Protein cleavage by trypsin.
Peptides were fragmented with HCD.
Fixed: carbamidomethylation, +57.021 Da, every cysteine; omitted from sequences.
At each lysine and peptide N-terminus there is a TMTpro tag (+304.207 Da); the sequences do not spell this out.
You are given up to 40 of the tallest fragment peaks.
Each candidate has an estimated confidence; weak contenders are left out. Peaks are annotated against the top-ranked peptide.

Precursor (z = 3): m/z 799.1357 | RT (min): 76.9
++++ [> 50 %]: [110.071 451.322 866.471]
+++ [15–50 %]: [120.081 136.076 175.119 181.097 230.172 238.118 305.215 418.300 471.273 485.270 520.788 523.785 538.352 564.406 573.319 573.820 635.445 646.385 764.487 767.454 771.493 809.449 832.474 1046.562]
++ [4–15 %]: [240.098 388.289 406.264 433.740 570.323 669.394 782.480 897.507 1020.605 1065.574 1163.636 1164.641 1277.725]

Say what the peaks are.
136.076 is Imm-Y, 305.215 is intact tag, 418.300 is b1, 451.322 is y1, 564.406 is y2, 635.445 is y3, 646.385 is b4, 764.487 is y4, 809.449 is b5, 866.471 is b6, 1020.605 is y6, 1046.562 is b8-H2O, 1163.636 is b9, 1164.641 is b9 isotope

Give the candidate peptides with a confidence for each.
LGGNYGPTVLVQQEALK (99%)

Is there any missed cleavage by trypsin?
Zero missed sites.